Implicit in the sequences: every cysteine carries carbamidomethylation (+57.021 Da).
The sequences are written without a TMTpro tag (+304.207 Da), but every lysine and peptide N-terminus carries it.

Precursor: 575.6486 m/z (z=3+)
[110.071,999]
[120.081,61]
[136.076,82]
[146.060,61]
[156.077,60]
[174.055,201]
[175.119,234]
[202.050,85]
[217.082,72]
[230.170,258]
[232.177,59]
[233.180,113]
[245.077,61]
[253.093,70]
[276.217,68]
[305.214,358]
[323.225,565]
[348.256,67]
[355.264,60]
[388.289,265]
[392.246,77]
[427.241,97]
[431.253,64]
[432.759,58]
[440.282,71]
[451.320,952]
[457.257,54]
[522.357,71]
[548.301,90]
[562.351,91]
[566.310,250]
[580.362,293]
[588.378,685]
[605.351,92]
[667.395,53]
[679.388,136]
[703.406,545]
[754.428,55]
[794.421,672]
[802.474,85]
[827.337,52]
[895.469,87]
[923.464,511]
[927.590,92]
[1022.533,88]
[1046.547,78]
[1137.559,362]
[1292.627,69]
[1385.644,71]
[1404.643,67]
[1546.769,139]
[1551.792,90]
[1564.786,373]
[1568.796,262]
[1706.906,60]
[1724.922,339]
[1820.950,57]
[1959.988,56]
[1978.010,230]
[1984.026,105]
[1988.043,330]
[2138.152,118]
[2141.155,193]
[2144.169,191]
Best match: SSSLDEVDHK, very high
Mods: only the fixed ones
Elemental formula: C61[13C]14H123N15[15N]4O26
Calculated mass: 1723.9238 Da
Backbone bonds with an ion: 8 of 9
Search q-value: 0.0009
Observed mass: 1723.924 Da
Cleavage: one end was not made by the enzyme
Stretches of unproven order: none
Interpreted peaks: 451.320 is y1+, 588.378 is y2+, 703.406 is y3+, 802.474 is y4+, 1046.547 is y6+, 392.246 is b1+, 566.310 is b3+, 679.388 is b4+, 794.421 is b5+, 923.464 is b6+, 1022.533 is b7+, 1137.559 is b8+, 457.257 is y5-H2O++, 548.301 is b3-H2O+, 895.469 is a6+, 1724.922 is precursor+, 217.082 is int(DE-CO), 245.077 is int(DE), 253.093 is int(DH), 110.071 is H immonium, 305.214 is whole tag

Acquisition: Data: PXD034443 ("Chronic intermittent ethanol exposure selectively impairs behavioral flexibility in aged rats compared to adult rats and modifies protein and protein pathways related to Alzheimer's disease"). Sampled organism(s): Rattus norvegicus. Recorded for this sample: material: hippocampus; time: young adult (8 weeks old at start); tmt mix: ethanol gavage and water gavage rats; fraction: 16. The proteins underwent trypsin digestion. Spectra were acquired on Q Exactive HF.